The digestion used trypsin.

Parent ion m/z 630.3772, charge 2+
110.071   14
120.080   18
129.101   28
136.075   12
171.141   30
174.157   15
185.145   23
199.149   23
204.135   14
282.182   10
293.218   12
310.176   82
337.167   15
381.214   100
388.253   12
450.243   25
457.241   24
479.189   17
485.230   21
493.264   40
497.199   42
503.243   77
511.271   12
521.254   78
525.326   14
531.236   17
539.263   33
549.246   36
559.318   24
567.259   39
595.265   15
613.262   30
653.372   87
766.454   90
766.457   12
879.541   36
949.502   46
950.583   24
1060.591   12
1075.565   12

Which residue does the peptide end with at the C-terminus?
K (lysine).

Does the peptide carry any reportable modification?
Yes, the following: cyclisation to pyroglutamate on the N-terminus.

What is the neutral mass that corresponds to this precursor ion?
Using (m/z − 1.00728) × 2, the mass is 1258.740 Da.

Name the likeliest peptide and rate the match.
[Gln->pyro-Glu]-QVVALLGAHALGK
Match probability: 99%

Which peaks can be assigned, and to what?
110.071 H immonium; 129.101 y1-H2O; 204.135 y2; 282.182 a3; 310.176 b3; 381.214 b4; 388.253 y4; 525.326 y11++; 653.372 y7; 766.457 y8; 879.541 y9; 950.583 y10

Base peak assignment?
What appears at m/z 381.214 is b4, namely the first 4 residues (QVVA), charge 1+.

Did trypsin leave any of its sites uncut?
No missed sites.